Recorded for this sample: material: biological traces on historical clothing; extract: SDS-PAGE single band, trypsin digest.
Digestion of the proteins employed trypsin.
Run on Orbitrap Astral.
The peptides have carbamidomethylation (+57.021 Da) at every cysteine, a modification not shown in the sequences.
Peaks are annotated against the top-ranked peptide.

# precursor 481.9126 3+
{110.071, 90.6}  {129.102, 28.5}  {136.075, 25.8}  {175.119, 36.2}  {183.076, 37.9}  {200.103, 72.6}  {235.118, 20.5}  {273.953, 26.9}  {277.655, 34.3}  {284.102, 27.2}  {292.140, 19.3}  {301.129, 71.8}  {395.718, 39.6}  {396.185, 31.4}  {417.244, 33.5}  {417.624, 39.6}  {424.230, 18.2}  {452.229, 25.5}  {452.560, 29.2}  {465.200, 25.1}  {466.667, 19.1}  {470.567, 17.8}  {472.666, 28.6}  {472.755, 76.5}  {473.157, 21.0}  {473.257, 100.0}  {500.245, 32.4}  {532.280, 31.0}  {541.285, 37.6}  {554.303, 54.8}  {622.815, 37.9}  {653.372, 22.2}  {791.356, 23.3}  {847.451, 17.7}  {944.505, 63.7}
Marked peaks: 175.119 (y1), 417.244 (y3), 554.303 (y4), 277.655 (y4++), 653.372 (y5), 395.718 (y6++), 847.451 (y7), 424.230 (y7++), 944.505 (y8), 472.755 (y8++), 541.285 (y9++), 622.815 (y10++), 200.103 (b2), 791.356 (b7), 396.185 (b7++), 532.280 (y9-H2O++), 183.076 (b2-NH3), 235.118 (internal-HP), 292.140 (internal-HPG), 301.129 (internal-YH), 110.071 (imm(H)), 136.075 (imm(Y))
Plausible peptides:
1) AQYHPGHVHIER 99%
Calculated monoisotopic mass: 1442.7167 Da
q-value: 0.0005
Precursor neutral mass: 1442.716 Da